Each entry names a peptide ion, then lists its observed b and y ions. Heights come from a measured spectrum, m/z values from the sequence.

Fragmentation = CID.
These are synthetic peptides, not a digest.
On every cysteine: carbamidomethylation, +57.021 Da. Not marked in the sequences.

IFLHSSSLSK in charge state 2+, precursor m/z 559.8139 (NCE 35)
234.145:90 y2
261.160:430 b2
347.229:20 y3
373.196:330 y7^2
374.244:80 b3
429.738:999 y8^2
434.261:50 y4
443.245:20 b8^2
503.272:589 y9^2
511.303:230 b4
521.293:130 y5
598.335:70 b5
608.325:679 y6
685.367:30 b6
745.384:849 y7
772.399:30 b7
858.468:749 y8
885.483:70 b8
972.515:110 b9
1005.536:60 y9

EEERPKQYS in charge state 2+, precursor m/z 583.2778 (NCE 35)
259.092:39 b2
269.113:545 y2
311.663:26 y5^2
385.196:39 b6^2
388.135:78 b3
389.714:130 y6^2
397.172:117 y3
449.225:285 b7^2
454.235:999 y7^2
518.757:324 y8^2
525.267:26 y4
530.757:675 b8^2
544.236:493 b4
622.320:454 y5
641.289:117 b5
769.384:726 b6
778.421:221 y6
897.442:623 b7
907.463:208 y7

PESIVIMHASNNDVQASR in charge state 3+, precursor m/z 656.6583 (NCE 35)
227.103:120 b2
262.151:20 y2
314.135:50 b3
333.188:30 y3
338.175:20 y6^2
395.196:10 y7^2
427.219:50 b4
452.218:30 y8^2
454.239:100 b8^2
461.247:90 y4
489.758:50 b9^2
526.287:90 b5
533.273:30 b10^2
560.315:110 y5
590.295:30 b11^2
599.782:120 y11^2
639.371:200 b6
647.316:180 b12^2
665.302:30 y12^2
675.342:50 y6
704.830:80 b13^2
721.844:190 y13^2
754.364:20 b14^2
770.412:40 b7
771.378:420 y14^2
789.385:60 y7
818.393:10 b15^2
827.920:120 y15^2
853.912:60 b16^2
871.436:999 y16^2
903.428:60 y8
907.471:20 b8
935.957:100 y17^2
978.508:10 b9
990.460:120 y9
1061.497:110 y10
1198.556:30 y11

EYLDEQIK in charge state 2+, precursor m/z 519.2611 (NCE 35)
147.113:27 y1
260.197:189 y2
293.113:54 b2
373.208:270 y6^2
388.255:702 y3
406.197:54 b3
454.740:27 y7^2
632.325:999 y5
745.409:243 y6
778.325:54 b6
891.409:81 b7

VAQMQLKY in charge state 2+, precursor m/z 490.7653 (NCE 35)
171.113:120 b2
182.081:420 y1
299.171:180 b3
310.176:779 y2
341.683:20 y5^2
400.228:310 b7^2
405.713:340 y6^2
423.260:190 y3
430.212:120 b4
441.231:90 y7^2
551.319:140 y4
558.270:160 b5
671.354:839 b6
682.359:410 y5
799.449:999 b7
810.418:529 y6
881.455:130 y7

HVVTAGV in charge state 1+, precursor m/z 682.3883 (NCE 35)
237.135:240 b2
246.145:60 y3
336.203:300 b3
347.193:10 y4
437.251:170 b4
446.261:270 y5
508.288:999 b5
545.329:30 y6
565.309:559 b6

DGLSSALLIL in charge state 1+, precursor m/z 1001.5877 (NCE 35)
531.241:20 b6
644.325:150 b7
716.455:20 y7
757.409:599 b8
870.493:999 b9

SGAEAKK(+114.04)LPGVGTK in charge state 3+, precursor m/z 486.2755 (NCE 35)
145.061:30 b2
216.098:80 b3
279.666:140 y6^2
305.182:10 y3
336.208:20 y7^2
345.140:150 b4
393.709:40 b7^2
416.178:40 b5
450.251:739 b8^2
457.277:40 y8^2
461.272:50 y5
498.777:20 b9^2
521.324:40 y9^2
544.273:20 b6
556.843:190 y10^2
558.325:999 y6
576.822:30 b11^2
621.364:300 y11^2
655.857:20 b13^2
656.883:190 y12^2
671.409:30 y7
685.394:100 y13^2
899.495:40 b8

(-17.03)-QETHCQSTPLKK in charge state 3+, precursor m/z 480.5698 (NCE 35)
147.113:40 y1
240.098:10 b4^2
241.082:60 b2
243.176:210 y4^2
275.208:90 y2
293.700:50 y5^2
320.113:50 b5^2
337.216:30 y6^2
342.130:60 b3
384.142:200 b6^2
388.292:70 y3
401.245:80 y7^2
427.659:230 b7^2
485.345:999 y4
549.790:130 y9^2
586.392:220 y5
600.314:90 y10^2
639.219:140 b5
647.298:30 b11^2
673.424:190 y6
767.278:430 b6
854.310:90 b7
955.357:60 b8
1165.494:40 b10

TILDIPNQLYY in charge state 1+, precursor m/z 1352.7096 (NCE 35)
556.334:10 b5
797.383:999 y6
895.488:120 b8
910.467:90 y7
1008.572:280 b9
1025.494:30 y8
1138.578:90 y9
1171.636:360 b10

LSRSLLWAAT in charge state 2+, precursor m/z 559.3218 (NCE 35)
191.103:50 y2
201.123:20 b2
262.140:40 y3
357.224:20 b3
428.756:40 b7^2
444.257:40 b4
448.219:110 y4
464.274:220 b8^2
499.793:999 b9^2
502.780:10 y9^2
670.425:220 b6
856.504:310 b7
927.541:240 b8
998.578:60 b9

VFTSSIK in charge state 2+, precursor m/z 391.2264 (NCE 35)
147.113:10 y1
217.634:10 y4^2
247.144:350 b2
347.229:10 y3
348.192:30 b3
434.261:40 y4
435.224:10 b4
535.309:999 y5
682.377:120 y6

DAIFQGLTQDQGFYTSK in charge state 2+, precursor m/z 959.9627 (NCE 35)
300.155:60 b3
335.193:190 y3
447.224:70 b4
498.256:420 y4
575.282:130 b5
632.304:60 b6
645.324:100 y5
702.346:430 y6
736.854:180 y13^2
745.388:360 b7
810.389:999 y14^2
830.404:240 y7
846.436:220 b8
866.931:180 y15^2
902.449:10 y16^2
945.431:619 y8
974.494:70 b9
1073.490:440 y9
1089.521:160 b10
1174.537:959 y10
1217.580:220 b11
1274.601:100 b12
1287.622:170 y11
1344.643:819 y12
1421.670:350 b13
1472.702:140 y13
1584.733:240 b14
1619.770:80 y14
1685.781:110 b15
1772.813:40 b16

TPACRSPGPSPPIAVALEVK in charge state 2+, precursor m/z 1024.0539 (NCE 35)
375.224:66 y3
430.175:44 b4
488.308:220 y4
518.824:33 y10^2
554.764:55 b11^2
559.345:472 y5
562.340:110 y11^2
586.277:241 b5
603.290:66 b12^2
610.866:77 y12^2
639.377:44 y13^2
658.413:220 y6
659.832:220 b13^2
673.309:637 b6
687.903:55 y14^2
695.351:329 b14^2
729.451:516 y7
731.419:55 y15^2
744.885:483 b15^2
770.361:121 b7
780.404:758 b16^2
809.470:198 y16^2
827.383:472 b8
836.946:560 b17^2
842.535:143 y8
889.485:977 y17^2
901.467:999 b18^2
925.004:428 y18^2
939.587:230 y9
951.001:714 b19^2
973.530:362 y19^2
1011.468:702 b10
1036.640:494 y10
1108.520:88 b11
1123.672:66 y11
1205.573:33 b12
1220.725:252 y12
1277.746:143 y13
1318.657:406 b13
1374.799:680 y14
1389.694:417 b14
1461.831:406 y15
1488.763:593 b15
1559.800:252 b16
1617.932:66 y16
1672.884:340 b17
1801.927:373 b18
1849.000:44 y18
1900.995:44 b19